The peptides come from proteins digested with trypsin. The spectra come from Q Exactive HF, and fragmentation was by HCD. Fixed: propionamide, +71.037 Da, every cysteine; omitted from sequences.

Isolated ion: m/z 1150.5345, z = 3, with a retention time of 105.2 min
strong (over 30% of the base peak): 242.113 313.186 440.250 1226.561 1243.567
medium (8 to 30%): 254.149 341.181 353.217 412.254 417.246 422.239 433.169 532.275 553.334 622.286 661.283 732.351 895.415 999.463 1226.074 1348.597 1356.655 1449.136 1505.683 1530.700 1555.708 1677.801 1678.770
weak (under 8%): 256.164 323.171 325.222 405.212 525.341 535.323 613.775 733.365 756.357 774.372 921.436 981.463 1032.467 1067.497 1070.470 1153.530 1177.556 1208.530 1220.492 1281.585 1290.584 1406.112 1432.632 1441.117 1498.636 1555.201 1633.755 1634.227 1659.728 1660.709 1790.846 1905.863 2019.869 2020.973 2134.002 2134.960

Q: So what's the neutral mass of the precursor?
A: The neutral mass is 3448.582 Da, from (m/z − 1.00728) × 3.

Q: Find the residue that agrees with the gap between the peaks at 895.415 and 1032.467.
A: A residue mass of 137.059, that of histidine (H), matches the observed gap of 137.052.

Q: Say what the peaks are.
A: {"y3 +LER": 417.25, "y4 +D": 532.28, "y6 +AE": 732.35, "y7 +Y": 895.42, "y8 +H": 1032.47, "y10 +PN": 1243.57, "y10^2": 622.29, "y11 +I": 1356.66, "y12 +C": 1530.70, "y14 +LF": 1790.85, "y15 +D": 1905.86, "y17 +DL": 2134.00, "y17^2": 1067.50, "y19^2 +GY": 1177.56, "y20^2 +P": 1226.07, "y21^2 +E": 1290.58, "y24^2 +SDD": 1449.14, "y25^2 +I": 1505.68, "y26^2 +V": 1555.20, "b3 +SPG": 242.11, "b4 +V": 341.18, "b5 +V": 440.25, "b6 +I": 553.33, "b10": 999.46, "b12 +PG": 1153.53, "b16": 1659.73, "y10-NH3": 1226.56, "y10-NH3^2": 613.78, "y21-H2O^2": 1281.59, "b4-H2O": 323.17, "b5-H2O": 422.24, "b6-H2O": 535.32, "b10-H2O": 981.46, "a4": 313.19, "a5": 412.25, "a6": 525.34, "internal-PGV": 254.15, "internal-GVV": 256.16, "internal-PGVV": 353.22, "internal-PGYD": 433.17, "internal-PGYDLD": 661.28, "y26^2+i": 1555.71}

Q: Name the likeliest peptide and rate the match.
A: SPGVVISDDEPGYDLDLFCIPNHYAEDLER
Estimated confidence: 0.99

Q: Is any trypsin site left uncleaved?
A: No missed sites.

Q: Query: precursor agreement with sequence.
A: The expected m/z is 1150.5329, making the error +1.4 ppm.